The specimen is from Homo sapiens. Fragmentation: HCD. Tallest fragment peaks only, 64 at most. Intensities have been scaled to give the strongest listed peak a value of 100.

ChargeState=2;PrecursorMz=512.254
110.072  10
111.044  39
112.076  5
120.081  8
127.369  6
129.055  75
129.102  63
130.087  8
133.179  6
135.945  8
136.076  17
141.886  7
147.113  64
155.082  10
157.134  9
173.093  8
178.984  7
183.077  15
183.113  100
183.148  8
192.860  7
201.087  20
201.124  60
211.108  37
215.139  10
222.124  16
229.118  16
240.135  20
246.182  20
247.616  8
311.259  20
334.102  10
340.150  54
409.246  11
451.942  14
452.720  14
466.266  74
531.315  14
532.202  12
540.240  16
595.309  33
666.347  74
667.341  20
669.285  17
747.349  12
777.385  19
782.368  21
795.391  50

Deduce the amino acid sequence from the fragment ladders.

The precursor has m/z 512.254 and charge 2+, which gives a neutral mass of 1022.493 Da.

y series, read from the C-terminus, starting from water plus a proton (19.018):
y1 147.113: +128.095 = K
y2 246.182: +99.069 = V
y3 409.246: +163.064 = Y
y4 466.266: +57.020 = G
y5 595.309: +129.043 = E
y6 666.347: +71.038 = A
y7 795.391: +129.044 = E
What remains between the final y ion and the whole peptide (MH+)? 228.11 = maybe D + L/I, or E + V, or M + P; order not shown

These singly charged ions give only part of the sequence: [228.11 Da]EAEGYVK.

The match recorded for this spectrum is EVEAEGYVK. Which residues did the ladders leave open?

- EV: calculated 228.111, observed 228.11
Whole peptide: calculated 1022.492 Da, measured 1022.493.

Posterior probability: 99%
Annotation: y4 466.266, y6 666.347, y1 147.113, y1-H2O 129.102, a2 201.124, b3-H2O 340.150, y7 795.391, b2-H2O 211.108, y5 595.309, EA internal 201.087, y2 246.182, y7-H2O 777.385, immonium Y 136.076, b2 229.118, EA-H2O internal 183.077, y3 409.246, y1-NH3 130.087, EA-CO internal 173.093